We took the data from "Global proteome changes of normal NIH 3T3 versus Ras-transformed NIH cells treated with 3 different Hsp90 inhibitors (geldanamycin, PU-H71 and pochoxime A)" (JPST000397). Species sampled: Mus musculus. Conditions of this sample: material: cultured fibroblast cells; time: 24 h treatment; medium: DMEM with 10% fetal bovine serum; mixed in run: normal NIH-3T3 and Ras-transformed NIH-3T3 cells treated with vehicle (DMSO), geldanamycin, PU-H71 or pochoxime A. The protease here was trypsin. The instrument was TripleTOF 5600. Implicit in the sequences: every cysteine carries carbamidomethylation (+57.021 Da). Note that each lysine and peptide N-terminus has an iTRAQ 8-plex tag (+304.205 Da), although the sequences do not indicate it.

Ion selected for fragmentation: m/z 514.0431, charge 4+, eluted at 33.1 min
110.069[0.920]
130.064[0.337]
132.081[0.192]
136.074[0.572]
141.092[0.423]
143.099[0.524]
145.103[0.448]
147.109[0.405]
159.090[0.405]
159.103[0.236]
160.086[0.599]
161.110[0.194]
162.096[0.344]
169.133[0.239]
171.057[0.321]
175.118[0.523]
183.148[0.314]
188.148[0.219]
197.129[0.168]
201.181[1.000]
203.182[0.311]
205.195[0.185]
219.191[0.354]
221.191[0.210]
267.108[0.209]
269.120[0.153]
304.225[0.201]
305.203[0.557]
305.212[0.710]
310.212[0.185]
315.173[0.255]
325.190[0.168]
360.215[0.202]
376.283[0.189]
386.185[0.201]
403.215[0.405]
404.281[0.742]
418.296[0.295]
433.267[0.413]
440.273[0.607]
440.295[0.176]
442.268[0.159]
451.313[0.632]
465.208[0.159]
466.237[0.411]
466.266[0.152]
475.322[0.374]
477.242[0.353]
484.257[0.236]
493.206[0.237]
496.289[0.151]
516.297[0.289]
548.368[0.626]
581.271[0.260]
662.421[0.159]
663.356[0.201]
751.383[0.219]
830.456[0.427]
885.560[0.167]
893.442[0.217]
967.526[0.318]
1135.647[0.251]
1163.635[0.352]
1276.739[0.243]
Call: QILEREHDLVLPMR - strong
Modified residues: only the fixed ones
Elemental formula: C83[13C]7H153N26[15N]O25S
Theoretical neutral mass: 2052.1457 Da
Error: -1.2 ppm
Cleavages seen: 5 of 13
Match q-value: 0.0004
Measured neutral mass: 2052.143 Da
Stretches of unproven order: I2-D8, L9-V10, P12-M13
Fragment annotation: 110.069 Imm-H, 175.118 y1+, 305.212 tag ion, 386.185 y3-NH3+, 403.215 y3+, 433.267 b1+, 516.297 y4+, 663.356 b8++